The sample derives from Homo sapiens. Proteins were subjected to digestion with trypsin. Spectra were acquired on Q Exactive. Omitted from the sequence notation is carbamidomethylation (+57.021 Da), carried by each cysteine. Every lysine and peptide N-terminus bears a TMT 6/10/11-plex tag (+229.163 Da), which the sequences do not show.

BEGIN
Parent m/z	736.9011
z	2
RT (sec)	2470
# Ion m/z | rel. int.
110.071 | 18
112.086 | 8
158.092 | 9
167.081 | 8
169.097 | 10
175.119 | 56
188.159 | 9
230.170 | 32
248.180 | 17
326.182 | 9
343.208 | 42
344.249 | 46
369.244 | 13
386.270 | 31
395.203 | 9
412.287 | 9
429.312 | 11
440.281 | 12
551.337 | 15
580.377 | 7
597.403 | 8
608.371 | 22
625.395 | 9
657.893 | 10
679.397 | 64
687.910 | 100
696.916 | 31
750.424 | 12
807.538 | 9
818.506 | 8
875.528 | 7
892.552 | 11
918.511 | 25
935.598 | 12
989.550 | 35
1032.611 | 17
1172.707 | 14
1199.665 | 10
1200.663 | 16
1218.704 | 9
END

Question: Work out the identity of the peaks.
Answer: y1 +R 175.119, y3 +PA 343.208, b1 +R 386.270, b4 +APA 625.395, b7 +PLG 892.552, y1-NH3 158.092, y3-NH3 326.182, y8-H3PO4 750.424, y10-H3PO4 918.511, y11-H3PO4 989.550, b2-NH3 440.281, b4-NH3 608.371, b6-NH3 818.506, b7-NH3 875.528, b9-H3PO4 1032.611, a2 429.312, a4 597.403, parent-H3PO4++ 687.910, internal-AP 169.097, imm R-NH3 112.086, cleaved tag 230.170

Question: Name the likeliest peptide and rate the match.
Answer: RAPAPLGAS(ph)PAR (confident, 99%)